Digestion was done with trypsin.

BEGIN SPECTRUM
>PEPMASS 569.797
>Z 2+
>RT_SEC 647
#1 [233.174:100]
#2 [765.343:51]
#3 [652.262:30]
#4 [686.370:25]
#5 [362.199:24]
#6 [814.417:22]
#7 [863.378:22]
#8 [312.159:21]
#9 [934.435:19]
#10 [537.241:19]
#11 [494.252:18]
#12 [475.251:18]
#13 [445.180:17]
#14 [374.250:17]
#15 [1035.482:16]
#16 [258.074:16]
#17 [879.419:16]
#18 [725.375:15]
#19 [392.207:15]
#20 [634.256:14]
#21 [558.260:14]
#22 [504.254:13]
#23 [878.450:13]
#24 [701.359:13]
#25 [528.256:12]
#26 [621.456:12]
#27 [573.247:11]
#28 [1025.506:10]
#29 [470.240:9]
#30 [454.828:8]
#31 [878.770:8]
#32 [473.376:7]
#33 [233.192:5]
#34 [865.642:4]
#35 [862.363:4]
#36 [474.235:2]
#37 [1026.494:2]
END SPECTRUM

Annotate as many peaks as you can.
537.241 = y(4); 652.262 = y(5); 765.343 = y(6); 878.450 = y(7); 1025.506 = y(8); 374.250 = b(3); 634.256 = y(5)-18; 504.254 = y(8)-18^2

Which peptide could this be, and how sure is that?
IFLIDM(ox)NEK (confidence 0.98)

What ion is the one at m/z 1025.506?
m/z 1025.506 is assigned as y(8), that is, the last 8 residues (FLIDMNEK), charge 1+.

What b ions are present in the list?
b3.

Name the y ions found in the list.
y4, y5, y6, y7 and y8.